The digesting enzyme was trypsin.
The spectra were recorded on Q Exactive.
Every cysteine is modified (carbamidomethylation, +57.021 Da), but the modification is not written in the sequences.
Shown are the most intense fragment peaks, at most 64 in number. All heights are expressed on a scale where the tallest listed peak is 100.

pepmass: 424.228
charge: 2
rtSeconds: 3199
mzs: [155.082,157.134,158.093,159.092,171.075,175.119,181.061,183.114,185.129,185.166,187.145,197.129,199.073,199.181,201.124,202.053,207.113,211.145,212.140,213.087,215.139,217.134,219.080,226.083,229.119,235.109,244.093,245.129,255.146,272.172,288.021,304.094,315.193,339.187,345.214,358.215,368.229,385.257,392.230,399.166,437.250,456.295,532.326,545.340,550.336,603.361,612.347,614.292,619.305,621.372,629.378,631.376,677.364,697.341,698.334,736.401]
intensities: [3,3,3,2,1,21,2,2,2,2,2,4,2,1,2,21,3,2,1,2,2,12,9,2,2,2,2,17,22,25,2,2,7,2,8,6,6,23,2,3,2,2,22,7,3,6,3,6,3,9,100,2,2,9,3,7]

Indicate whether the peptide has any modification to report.
Yes, list oxidation on M2.

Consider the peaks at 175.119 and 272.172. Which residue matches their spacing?
The step is 97.053; proline (P) has residue mass 97.053 and matches it.

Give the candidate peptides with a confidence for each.
- AM(ox)PFLPR | 99%

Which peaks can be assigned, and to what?
y5 at 629.378; y2 at 272.172; y3 at 385.257; y4 at 532.326; y2-NH3 at 255.146; y1 at 175.119; PF internal at 245.129; PF-CO internal at 217.134; b2 at 219.080; y5 2+ at 315.193; y3-NH3 at 368.229; PFL internal at 358.215; y5-NH3 at 612.347; y1-NH3 at 158.093; b2-CH4SO at 155.082; p-CH4SO 2+ at 392.230; LP internal at 211.145